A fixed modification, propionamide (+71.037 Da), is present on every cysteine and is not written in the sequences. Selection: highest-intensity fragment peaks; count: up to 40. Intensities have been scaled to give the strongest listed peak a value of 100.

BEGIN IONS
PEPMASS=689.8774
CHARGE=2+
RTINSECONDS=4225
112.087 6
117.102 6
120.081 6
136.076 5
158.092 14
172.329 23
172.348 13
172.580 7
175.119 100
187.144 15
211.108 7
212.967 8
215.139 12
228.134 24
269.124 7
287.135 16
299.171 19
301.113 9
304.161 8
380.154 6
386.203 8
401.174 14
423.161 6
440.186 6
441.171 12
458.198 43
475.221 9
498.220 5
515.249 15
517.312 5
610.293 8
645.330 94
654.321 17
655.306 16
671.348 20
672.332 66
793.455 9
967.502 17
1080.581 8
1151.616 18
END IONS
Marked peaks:
* 175.119 = y1
* 517.312 = y4
* 793.455 = y6
* 967.502 = y7
* 1080.581 = y8
* 1151.616 = y9
* 228.134 = b2
* 299.171 = b3
* 158.092 = y1-NH3
* 211.108 = b2-NH3
* 112.087 = Imm-R-NH3
* 136.076 = Imm-Y
Peptide call: VQALCYLQLTR, 0.99
Mods: only the fixed ones
Error: -2.6 ppm
Share of listed intensity explained: 33%
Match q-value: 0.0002
Source protein: WD repeat and FYVE domain-containing protein 1 (WDFY1, Q2KIY3)
Neutral mass: 1377.740 Da
Residues whose order the peaks leave open: V1-Q2, Y6-L7, Q8-T10

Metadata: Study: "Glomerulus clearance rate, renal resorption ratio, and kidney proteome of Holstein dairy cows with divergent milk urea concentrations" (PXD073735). The sample analysed here came from Bos taurus. Sample conditions: strain: German Holstein; material: kidney cortex and medulla; medium: total mixed ration, 15% crude protein. Peptides were produced with trypsin as the protease. Analysis was carried out on Q Exactive HF.